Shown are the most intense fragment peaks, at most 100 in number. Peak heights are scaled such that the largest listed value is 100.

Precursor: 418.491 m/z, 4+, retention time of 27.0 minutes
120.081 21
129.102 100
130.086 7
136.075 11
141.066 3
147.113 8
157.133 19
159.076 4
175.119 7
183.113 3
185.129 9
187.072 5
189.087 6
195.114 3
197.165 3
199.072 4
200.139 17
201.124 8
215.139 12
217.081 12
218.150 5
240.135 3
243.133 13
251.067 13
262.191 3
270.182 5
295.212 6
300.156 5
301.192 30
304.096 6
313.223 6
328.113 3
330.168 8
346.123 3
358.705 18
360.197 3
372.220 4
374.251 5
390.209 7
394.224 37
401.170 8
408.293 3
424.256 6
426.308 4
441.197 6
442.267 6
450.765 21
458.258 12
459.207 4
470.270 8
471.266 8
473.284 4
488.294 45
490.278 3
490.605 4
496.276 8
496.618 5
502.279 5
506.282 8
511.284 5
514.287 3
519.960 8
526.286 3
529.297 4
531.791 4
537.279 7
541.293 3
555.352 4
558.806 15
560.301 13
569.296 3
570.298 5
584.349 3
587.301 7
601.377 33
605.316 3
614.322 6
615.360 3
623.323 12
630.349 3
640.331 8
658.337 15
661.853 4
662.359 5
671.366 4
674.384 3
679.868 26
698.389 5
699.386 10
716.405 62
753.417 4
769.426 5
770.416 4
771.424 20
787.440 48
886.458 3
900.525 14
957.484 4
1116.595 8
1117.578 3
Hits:
1. LAKLESELADINRAK (0.99)
Chemical formula: C72H127N21O24
Monoisotopic mass: 1669.9363 Da
Backbone bonds with an ion: 13 of 14
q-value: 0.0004
Order not shown by the fragments: S6-E7
What each peak is:
y1 147.113
y2 218.150
y3 374.251
y4 488.294
y5 601.377
y5^2 301.192
y6 716.405
y6^2 358.705
y7 787.440
y7^2 394.224
y8 900.525
y8^2 450.765
y10 1116.595
y10^2 558.806
y11^2 623.323
y12^2 679.868
y13^3 496.276
y14^3 519.960
b2 185.129
b3 313.223
b4 426.308
b5 555.352
b7 771.424
y1-H2O 129.102
y1-NH3 130.086
y2-H2O 200.139
y2-NH3 201.124
y4-NH3 471.266
y5-NH3 584.349
y6-H2O 698.389
y7-H2O 769.426
y7-NH3 770.416
y9-H2O^2 506.282
y11-H2O^2 614.322
b3-H2O 295.212
b4-H2O 408.293
b7-H2O 753.417
a2 157.133
int. AD-CO 159.076
int. AD 187.072
int. ES-CO 189.087
int. ES-H2O 199.072
int. LE-CO 215.139
int. ES 217.081
int. LE 243.133
int. LAD 300.156
int. ESE-H2O 328.113
int. LES 330.168
int. ESE 346.123
int. AKLE 442.267
int. KLES 458.258
int. LESE 459.207

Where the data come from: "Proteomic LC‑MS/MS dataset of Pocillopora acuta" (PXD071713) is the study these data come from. The biological source of the sample is Pocillopora acuta. Recorded for this sample: material: whole larvae (pool of 10); time: planula larva. The peptides result from digestion with trypsin. MS/MS on Q Exactive HF, fragmentation by HCD.